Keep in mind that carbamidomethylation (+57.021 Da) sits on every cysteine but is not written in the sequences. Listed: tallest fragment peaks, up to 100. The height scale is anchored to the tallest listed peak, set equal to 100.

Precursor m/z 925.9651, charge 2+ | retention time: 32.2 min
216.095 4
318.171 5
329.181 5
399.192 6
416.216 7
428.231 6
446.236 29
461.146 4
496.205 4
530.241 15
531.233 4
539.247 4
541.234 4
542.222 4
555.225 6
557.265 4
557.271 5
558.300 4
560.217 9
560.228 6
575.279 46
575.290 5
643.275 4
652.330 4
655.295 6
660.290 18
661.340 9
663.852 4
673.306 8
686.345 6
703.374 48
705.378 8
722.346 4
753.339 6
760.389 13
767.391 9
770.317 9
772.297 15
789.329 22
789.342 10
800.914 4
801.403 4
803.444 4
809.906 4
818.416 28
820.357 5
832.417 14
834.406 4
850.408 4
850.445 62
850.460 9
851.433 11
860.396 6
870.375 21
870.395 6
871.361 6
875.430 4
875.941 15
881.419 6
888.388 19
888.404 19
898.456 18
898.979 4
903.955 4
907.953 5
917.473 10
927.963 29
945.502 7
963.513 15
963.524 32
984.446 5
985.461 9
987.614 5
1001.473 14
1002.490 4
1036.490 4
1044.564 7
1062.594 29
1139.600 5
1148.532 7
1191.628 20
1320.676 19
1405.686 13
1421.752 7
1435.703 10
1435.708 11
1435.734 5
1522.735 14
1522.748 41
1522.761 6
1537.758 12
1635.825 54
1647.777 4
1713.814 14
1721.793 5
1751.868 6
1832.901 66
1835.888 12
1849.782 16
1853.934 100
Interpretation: TNISDEEVIFKEQNGK
Estimated probability: 99%
Close rivals: none
PTMs: none | Elemental formula: C79H127N21O30 | Mass error: +5.3 ppm | Share of listed intensity explained: 48% | Bond coverage: 14 of 15 | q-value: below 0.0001 | Protein: Valine--tRNA ligase (valS, A0A3M7L923) | Measured neutral mass: 1849.916 Da | Order not fixed by the main ion series: G15-K16
Fragment ions:
- 850.45: y7
- 1635.83: y14
- 703.37: y6
- 575.28: y5
- 963.52: y8
- 446.24: y4
- 1062.59: y9
- 818.42: y14++
- 789.33: b7
- 870.38: b8-H2O
- 1191.63: y10
- 1320.68: y11
- 888.39: b8
- 660.29: b6
- 772.30: b7-NH3
- 1522.74: y13
- 1001.47: b9
- 832.42: y7-H2O
- 1405.69: b12
- 1435.71: y12
- 1044.56: y9-H2O
- 1148.53: b10
- 416.22: b4
- 945.50: y8-H2O
- 860.40: a8
- 399.19: b4-NH3
- 686.35: y6-NH3
- 871.36: b8-NH3
- 984.45: b9-NH3
- 329.18: b3
- 318.17: y3
- 652.33: y11-NH3++
- 531.23: b5
- 216.10: b2
- 557.27: y5-H2O
- 875.43: y15++
- 809.91: y14-NH3++
- 1647.78: b14

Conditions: Source species: Chryseobacterium nematophagum. The sample: material: culture supernatant (secreted proteins); time: overnight culture; extract: TCA precipitation. Digest: trypsin. The instrument in this experiment was timsTOF HT.